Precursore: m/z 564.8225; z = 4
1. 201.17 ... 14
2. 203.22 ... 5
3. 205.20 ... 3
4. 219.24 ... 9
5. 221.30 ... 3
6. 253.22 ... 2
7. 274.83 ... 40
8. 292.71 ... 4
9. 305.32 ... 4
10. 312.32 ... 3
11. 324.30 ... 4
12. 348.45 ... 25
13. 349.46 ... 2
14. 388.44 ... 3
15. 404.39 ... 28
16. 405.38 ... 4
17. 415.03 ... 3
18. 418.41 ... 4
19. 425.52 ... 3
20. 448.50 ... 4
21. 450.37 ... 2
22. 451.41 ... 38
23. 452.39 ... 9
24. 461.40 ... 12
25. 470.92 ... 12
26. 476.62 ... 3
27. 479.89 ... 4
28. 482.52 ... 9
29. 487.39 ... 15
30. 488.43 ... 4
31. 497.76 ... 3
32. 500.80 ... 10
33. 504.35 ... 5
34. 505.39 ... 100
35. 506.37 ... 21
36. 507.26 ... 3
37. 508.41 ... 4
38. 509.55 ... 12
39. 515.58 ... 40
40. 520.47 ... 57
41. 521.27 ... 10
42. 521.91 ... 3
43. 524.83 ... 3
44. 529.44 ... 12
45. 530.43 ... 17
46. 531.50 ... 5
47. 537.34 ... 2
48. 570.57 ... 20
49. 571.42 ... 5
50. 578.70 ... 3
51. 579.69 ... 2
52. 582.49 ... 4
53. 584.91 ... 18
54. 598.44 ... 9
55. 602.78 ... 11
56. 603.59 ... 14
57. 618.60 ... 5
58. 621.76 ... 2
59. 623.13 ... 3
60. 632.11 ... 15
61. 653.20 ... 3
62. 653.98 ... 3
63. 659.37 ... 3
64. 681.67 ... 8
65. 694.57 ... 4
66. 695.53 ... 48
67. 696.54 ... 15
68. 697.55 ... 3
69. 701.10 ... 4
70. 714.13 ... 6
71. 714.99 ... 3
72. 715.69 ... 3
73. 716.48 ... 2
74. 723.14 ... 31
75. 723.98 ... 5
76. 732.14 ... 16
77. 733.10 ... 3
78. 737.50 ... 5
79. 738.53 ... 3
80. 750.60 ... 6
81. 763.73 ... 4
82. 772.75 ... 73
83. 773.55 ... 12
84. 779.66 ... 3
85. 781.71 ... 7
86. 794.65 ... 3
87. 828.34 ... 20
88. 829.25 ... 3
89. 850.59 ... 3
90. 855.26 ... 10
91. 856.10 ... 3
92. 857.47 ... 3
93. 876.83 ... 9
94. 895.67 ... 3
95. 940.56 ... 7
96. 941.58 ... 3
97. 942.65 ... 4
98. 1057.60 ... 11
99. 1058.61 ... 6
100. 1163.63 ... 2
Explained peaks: y1 +K(+304.21) = 451.41 | y2²⁺ +P = 274.83 | y3 +F = 695.53 | y3²⁺ = 348.45 | y4 +V = 794.65 | y5 +T = 895.67 | y11²⁺ = 779.66 | y12²⁺ +P = 828.34 | y13²⁺ +P = 876.83 | b1 +(+304.21)-V = 404.39 | b2 +T = 505.39 | b7²⁺ = 524.83 | b8 +D = 1163.63 | b9²⁺ +V = 632.11 | b10²⁺ +V = 681.67 | b11²⁺ +T = 732.14 | b13²⁺ +VF = 855.26 | y2-H2O = 530.43 | b2-H2O = 487.39 | b11-H2O²⁺ = 723.14 | b12-H2O²⁺ = 772.75 | b1 M+1 = 405.38 | y1 M+1 = 452.39 | b2-H2O M+1 = 488.43 | b2 M+1 = 506.37 | y3 M+1 = 696.54
Candidate sequences:
* (+304.21)-VTPPEGYDVVTVFPK(+304.21) (confidence 0.99)
Mass error: -2.4 ppm; Intensity explained: 53%; Bonds covered: 12 of 14; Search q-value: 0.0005; From protein: PDZ and LIM domain protein 1 (Pdlim1, P52944); Precursor neutral mass: 2255.261 Da; Residues the ladder does not order: E5-Y7

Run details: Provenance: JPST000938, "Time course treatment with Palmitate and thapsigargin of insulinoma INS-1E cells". The sample was obtained from Rattus rattus. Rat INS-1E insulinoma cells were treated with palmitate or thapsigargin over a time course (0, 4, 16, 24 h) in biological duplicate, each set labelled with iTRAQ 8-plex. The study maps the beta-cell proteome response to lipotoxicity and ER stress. Conditions of this sample: material: INS-1E insulinoma cells; strain: INS-1E. Proteins were subjected to digestion with trypsin. Instrument and fragmentation method: LTQ Orbitrap Velos, CID. Fragments were measured at unit resolution, so match them within 0.5 m/z.